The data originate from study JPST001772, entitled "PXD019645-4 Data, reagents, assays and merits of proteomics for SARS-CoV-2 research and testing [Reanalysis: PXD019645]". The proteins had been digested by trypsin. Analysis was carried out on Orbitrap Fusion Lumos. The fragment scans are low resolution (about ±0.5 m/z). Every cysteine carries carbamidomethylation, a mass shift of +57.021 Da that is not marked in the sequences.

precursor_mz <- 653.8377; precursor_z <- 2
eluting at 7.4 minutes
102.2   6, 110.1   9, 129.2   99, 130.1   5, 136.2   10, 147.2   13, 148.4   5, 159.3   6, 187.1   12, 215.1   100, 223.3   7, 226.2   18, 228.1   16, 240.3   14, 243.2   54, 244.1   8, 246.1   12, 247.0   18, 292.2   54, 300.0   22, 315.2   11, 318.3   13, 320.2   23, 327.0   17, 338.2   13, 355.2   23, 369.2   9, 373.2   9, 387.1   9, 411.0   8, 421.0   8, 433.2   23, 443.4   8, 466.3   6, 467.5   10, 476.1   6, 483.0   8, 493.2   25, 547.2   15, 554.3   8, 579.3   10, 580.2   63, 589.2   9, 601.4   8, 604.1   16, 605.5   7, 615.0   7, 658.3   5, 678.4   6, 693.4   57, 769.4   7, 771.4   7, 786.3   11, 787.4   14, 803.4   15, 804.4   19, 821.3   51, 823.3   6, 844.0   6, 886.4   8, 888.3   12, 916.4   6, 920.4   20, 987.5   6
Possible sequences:
1) IEGSVQLSCSVK: 99%
Mods: only the fixed ones
Formula: C54H95N15O20S
Monoisotopic mass: 1305.6599 Da
Share of listed intensity explained: 54%
Measured neutral mass: 1305.661 Da
Stretches of unproven order: I1-E2, C9-S10
Annotation:
147.2 → y1
246.1 → y2
493.2 → y4
580.2 → y5
693.4 → y6
821.3 → y7
920.4 → y8
243.2 → b2
300.0 → b3
387.1 → b4
129.2 → y1-18
228.1 → y2-18
315.2 → y3-18
476.1 → y4-17
803.4 → y7-18
804.4 → y7-17
369.2 → b4-18
215.1 → a2